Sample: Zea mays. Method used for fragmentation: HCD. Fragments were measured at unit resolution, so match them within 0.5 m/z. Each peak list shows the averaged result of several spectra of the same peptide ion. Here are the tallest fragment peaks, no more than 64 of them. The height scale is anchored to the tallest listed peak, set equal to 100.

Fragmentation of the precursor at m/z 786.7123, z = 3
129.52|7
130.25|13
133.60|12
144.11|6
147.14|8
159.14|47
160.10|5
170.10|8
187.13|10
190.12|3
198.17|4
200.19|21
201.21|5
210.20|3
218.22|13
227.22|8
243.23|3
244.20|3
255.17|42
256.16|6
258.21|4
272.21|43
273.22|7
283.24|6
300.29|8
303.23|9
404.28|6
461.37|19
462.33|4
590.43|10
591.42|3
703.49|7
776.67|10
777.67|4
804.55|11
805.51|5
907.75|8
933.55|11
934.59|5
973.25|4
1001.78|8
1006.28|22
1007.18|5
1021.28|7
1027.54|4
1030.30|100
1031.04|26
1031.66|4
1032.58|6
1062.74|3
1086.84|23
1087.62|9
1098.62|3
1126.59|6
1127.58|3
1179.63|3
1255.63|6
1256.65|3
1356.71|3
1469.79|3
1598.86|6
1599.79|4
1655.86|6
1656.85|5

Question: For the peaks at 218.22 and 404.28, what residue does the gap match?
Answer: A difference of 186.06 is observed; it matches tryptophan (W), residue mass 186.08.

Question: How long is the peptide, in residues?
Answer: Number of residues: 20.

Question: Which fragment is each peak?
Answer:
147.14 y1 +K
218.22 y2 +A
404.28 y3 +W
461.37 y4 +G
703.49 y6 +LE
804.55 y7 +T
933.55 y8 +E
1032.58 y9 +V
776.67 y13(2+)
907.75 y15(2+) +FD
973.25 y16(2+) +M
1001.78 y17(2+) +G
1030.30 y18(2+) +G
1086.84 y19(2+) +L
300.29 b2 +WL
1655.86 b14
130.25 y1-NH3
200.19 y2-H2O
272.21 a2
159.14 Imm-W
462.33 y4 isotope
805.51 y7 isotope
934.59 y8 isotope
1656.85 b14 isotope

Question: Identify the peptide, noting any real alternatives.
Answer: WLGGMFDRESFVETLEGWAK
Assignment confidence: 99%

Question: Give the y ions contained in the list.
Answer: y1, y2, y3, y4, y6, y7, y8, y9, y13, y15, y16, y17, y18 and y19.

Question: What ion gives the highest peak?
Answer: mz=1030.30; ion=y18(2+); description=the last 18 residues (GGMFDRESFVETLEGWAK), charge 2+

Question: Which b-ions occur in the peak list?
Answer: b2 and b14.

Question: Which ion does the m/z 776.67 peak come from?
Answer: The signal at m/z 776.67 corresponds to y13(2+), namely the last 13 residues (RESFVETLEGWAK), charge 2+.